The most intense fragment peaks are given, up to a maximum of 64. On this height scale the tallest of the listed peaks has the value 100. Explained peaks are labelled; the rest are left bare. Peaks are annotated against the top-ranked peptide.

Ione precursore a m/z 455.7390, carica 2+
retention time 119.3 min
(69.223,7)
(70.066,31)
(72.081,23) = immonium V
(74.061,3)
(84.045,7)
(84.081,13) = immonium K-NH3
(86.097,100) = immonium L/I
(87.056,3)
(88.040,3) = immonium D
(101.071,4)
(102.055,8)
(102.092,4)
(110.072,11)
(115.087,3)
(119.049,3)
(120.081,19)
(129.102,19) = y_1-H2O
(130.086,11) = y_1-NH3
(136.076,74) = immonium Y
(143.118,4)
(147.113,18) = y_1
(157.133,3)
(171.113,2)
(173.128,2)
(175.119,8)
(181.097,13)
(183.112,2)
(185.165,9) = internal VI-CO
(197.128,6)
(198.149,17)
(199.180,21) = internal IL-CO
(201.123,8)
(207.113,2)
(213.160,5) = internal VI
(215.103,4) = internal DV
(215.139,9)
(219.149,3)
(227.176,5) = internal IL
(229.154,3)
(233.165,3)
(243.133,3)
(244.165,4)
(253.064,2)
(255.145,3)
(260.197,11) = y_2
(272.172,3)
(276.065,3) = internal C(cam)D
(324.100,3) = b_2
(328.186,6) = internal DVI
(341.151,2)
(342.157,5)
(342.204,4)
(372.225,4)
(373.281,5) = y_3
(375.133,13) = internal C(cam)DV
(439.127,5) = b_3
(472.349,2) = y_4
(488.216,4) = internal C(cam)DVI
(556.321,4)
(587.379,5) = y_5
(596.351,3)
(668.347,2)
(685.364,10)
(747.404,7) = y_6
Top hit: YC(cam)DVILK (high)
Formula: C41H67N9O12S | Calculated mass: 909.4630 Da | Precursor mass error: +0.5 ppm | Matched intensity: 61% | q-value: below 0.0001 | From protein: Bromodomain-containing protein 3a isoform X1 (brd3a, A0AC58I827) | Location: 298-304 | Species: Danio rerio | Precursor neutral mass: 909.463 Da | Order taken from the database: none

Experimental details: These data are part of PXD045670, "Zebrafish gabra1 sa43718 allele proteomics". The sample was obtained from Danio rerio. Conditions of this sample: material: whole brain homogenate. Digestion enzyme: trypsin. Which instrument? Q Exactive.